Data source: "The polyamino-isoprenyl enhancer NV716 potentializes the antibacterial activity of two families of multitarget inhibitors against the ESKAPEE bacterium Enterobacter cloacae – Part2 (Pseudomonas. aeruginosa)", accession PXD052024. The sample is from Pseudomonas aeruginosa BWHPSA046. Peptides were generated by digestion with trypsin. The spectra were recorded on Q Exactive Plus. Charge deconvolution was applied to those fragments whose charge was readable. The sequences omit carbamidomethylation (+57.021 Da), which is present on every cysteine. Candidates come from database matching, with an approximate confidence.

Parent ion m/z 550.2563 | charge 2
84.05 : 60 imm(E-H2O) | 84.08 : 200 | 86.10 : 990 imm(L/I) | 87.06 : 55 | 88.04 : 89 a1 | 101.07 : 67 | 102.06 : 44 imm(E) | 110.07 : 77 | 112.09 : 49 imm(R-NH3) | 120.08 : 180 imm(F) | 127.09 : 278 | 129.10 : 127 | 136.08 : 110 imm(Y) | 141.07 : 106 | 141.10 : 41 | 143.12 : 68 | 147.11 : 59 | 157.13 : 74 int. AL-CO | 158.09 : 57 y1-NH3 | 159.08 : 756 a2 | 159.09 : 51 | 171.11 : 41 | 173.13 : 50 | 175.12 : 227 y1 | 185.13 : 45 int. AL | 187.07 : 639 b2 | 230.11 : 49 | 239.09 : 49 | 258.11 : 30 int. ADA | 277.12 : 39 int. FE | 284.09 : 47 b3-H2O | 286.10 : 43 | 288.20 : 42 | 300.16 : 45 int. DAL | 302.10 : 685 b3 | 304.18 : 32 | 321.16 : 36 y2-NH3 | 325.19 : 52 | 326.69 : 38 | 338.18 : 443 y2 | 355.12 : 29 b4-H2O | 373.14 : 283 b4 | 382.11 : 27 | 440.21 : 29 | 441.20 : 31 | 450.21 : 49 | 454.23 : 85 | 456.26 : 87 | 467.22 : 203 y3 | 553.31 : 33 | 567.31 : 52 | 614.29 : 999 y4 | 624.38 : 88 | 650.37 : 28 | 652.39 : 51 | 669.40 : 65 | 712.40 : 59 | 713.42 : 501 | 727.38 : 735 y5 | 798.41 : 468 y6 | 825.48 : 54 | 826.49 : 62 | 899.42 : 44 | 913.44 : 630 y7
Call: DADALFEYR (99%)
Formula: C49H70N12O17
Monoisotopic mass: 1098.4982 Da
Mass error: -0.1 ppm
Bonds covered: 7 of 8
Taxon: Pseudomonas aeruginosa
Residues the ladder does not order: D1-A2